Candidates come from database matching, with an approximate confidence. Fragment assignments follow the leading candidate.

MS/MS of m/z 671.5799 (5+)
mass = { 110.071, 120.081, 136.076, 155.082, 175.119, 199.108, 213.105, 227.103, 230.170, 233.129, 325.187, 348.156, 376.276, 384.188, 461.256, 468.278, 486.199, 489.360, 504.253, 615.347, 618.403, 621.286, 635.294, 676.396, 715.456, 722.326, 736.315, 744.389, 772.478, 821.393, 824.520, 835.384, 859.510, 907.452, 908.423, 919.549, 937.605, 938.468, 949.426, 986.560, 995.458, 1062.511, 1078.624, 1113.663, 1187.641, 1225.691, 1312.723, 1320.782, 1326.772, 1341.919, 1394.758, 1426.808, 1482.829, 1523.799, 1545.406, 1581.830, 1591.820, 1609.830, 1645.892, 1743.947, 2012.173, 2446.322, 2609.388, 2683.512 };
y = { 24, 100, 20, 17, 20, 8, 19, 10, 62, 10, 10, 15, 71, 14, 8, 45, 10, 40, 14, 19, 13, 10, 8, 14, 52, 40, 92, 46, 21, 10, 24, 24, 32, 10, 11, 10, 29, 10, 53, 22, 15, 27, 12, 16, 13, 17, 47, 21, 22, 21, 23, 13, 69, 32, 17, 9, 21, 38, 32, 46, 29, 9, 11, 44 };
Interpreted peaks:
- 376.276: y1 +K[TMT6plex]
- 489.360: y2 +I
- 618.403: y3 +E
- 715.456: y4 +P
- 772.478: y5 +G
- 859.510: y6 +S
- 461.256: b3 +[TMT6plex]-SSG
- 621.286: b4 +C[Carbamidomethyl]
- 736.315: b5 +D
- 835.384: b6 +V
- 949.426: b7 +N
- 1062.511: b8 +L
- 325.187: internal NLP
- 384.188: internal PTGQ
- 824.520: internal PGVNVK[TMT6plex]
- 230.170: cleaved tag
Proposed sequence: [TMT6plex]-SSGC[Carbamidomethyl]DVNLPGVNVK[TMT6plex]LPTGQISGPEIK[TMT6plex] [90%]
Modifications: a TMT 6/10/11-plex tag on the N-terminus, carbamidomethylation on C4, a TMT 6/10/11-plex tag on K14 and a TMT 6/10/11-plex tag on K26 | Monoisotopic mass: 3352.8633 Da | Mass error: -0.1 ppm | Share of listed intensity explained: 33% | Bond coverage: 12 of 25 | From protein: Neuroblast differentiation-associated protein AHNAK (AHNAK, Q09666) | Residues: 5499-5524

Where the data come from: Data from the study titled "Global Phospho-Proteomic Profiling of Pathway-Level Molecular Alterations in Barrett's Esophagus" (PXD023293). Origin (species): Homo sapiens. The protease here was trypsin. MS used: Q Exactive HF-X. The software merged each recognised isotope cluster into one peak at charge 1.